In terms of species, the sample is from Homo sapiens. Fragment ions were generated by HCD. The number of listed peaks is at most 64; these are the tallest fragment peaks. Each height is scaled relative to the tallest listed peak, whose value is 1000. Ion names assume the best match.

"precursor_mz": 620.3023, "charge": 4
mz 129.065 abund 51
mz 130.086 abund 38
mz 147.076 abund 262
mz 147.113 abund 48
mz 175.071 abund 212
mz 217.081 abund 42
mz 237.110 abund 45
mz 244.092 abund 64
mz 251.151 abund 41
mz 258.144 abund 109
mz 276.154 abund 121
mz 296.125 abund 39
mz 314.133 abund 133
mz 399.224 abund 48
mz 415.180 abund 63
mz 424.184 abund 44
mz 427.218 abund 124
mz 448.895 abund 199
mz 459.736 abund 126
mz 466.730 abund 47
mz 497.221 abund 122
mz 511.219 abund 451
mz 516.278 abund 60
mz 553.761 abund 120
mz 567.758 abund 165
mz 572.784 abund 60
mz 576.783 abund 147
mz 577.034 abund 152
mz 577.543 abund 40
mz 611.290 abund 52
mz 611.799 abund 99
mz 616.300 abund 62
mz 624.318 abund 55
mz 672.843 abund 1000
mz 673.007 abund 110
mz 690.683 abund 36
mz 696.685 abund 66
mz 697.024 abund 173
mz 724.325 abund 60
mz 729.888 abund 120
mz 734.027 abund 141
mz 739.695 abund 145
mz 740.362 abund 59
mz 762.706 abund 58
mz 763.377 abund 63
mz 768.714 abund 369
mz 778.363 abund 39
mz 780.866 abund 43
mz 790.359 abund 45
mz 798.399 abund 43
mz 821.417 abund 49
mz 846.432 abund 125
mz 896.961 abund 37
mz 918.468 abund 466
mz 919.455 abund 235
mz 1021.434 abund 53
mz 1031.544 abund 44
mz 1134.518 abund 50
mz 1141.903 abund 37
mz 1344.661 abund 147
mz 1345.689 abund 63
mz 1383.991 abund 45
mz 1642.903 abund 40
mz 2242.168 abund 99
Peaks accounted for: 130.09 = y1-NH3 | 147.08 = a2 | 147.11 = y1 | 175.07 = b2 | 217.08 = int(SE) | 244.09 = b3-H2O | 251.15 = int(HL) | 258.14 = y2-H2O | 276.15 = y2 | 296.13 = int(PSE-H2O) | 314.13 = int(PSE) | 427.22 = int(LPSE) | 448.90 = y11+++ | 459.74 = y7++ | 511.22 = b10++ | 516.28 = y8++ | 567.76 = b11++ | 576.78 = y20++++ | 577.03 = y20++++ isotope | 624.32 = y10++ | 672.84 = y11++ | 673.01 = y17+++ | 696.69 = y18+++ | 724.33 = b14++ | 739.70 = y19+++ | 768.71 = y20+++ | 780.87 = b15++ | 821.42 = y6 | 846.43 = y14++ | 896.96 = y15++ | 918.47 = y7 | 1021.43 = b10 | 1031.54 = y8 | 1134.52 = b11 | 1344.66 = y11
Assignment: SSSEASHTPHLPSELPPRYEEK
ID confidence: very high, 99%
Mods: none
Calculated mass: 2477.1823 Da
Mass error: -0.9 ppm
Share of listed intensity explained: 71%
Cleavages seen: 14 of 21
Species: Homo sapiens
Residues whose order the peaks leave open: S6-H7, P9-H10, S13-E14, P17-E20